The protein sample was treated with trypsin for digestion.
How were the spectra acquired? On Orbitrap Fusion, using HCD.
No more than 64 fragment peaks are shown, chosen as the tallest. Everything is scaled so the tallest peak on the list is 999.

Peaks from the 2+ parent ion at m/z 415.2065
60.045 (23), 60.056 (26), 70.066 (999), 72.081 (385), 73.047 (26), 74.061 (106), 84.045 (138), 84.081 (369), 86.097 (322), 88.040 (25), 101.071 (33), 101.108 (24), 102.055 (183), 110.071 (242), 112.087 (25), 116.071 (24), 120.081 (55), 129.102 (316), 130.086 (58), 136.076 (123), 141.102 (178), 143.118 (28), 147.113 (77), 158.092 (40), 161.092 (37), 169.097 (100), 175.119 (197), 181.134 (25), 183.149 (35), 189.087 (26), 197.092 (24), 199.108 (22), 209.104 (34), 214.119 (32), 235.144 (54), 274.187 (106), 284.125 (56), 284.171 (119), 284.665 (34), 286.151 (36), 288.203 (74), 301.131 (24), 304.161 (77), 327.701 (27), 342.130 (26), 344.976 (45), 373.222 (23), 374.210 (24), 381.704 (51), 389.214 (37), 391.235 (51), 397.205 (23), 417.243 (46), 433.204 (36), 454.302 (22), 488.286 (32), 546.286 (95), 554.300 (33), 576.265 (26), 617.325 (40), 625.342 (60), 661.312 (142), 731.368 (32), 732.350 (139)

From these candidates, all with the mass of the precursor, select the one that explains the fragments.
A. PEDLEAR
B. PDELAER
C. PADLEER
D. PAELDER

Answer C: PADLEER. Matched b and y ions per candidate: 4 for A, 6 for B, 9 for C and 5 for D.

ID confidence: very high, 99%
Marked peaks: immonium P 70.066 | immonium E-H2O 84.045 | immonium L/I 86.097 | immonium D 88.040 | immonium E 102.055 | immonium R-NH3 112.087 | a2 141.102 | y1-NH3 158.092 | b2 169.097 | y1 175.119 | b3 284.125 | y2-H2O 286.151 | y2 304.161 | b4 397.205 | y3 433.204 | y4 546.286 | y5 661.312 | y6 732.350